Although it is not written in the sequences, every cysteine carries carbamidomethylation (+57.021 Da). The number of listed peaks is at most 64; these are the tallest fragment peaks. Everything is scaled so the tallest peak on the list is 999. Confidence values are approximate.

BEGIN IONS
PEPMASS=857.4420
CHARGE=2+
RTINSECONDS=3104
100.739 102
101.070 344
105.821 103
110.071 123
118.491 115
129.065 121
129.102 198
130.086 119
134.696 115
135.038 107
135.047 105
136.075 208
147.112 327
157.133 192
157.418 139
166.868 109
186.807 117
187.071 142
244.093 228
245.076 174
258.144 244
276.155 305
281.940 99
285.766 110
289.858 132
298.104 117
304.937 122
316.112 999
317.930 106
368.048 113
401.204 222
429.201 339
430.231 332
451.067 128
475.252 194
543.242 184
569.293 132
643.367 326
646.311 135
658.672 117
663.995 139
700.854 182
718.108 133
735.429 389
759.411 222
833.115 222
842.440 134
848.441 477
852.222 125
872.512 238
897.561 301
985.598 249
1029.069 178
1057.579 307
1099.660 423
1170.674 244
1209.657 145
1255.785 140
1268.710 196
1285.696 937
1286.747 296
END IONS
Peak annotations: 316.112 b3, 1285.696 y10, 848.441 precursor-H2O(2+), 735.429 y12(2+), 101.070 Imm-Q, 429.201 b4, 147.112 y1, 276.155 y2, 985.598 y8, 258.144 y2-H2O, 872.512 y7, 759.411 y6, 401.204 a4, 129.102 y1-H2O, 475.252 y4, 245.076 b2, 187.071 int. DA, 130.086 y1-NH3, 298.104 b3-H2O
ID: EDAIWNLLRQAQEK
Chance of being right: 90%
PTMs: none
Theoretical neutral mass: 1712.8846 Da
Mass error: -8.8 ppm
Explained intensity: 47%
Cleavages seen: 9 of 13
From protein: Lactotransferrin (LTF, P02788)
Taxon: Homo sapiens
Residues the ladder does not order: E1-D2, W5-N6, R9-Q10, A11-Q12

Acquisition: The sample derives from Homo sapiens. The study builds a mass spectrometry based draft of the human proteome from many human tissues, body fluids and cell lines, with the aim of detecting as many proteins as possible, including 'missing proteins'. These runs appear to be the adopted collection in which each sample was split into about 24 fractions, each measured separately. The peptides come from proteins digested with trypsin. Ions fragmented via HCD.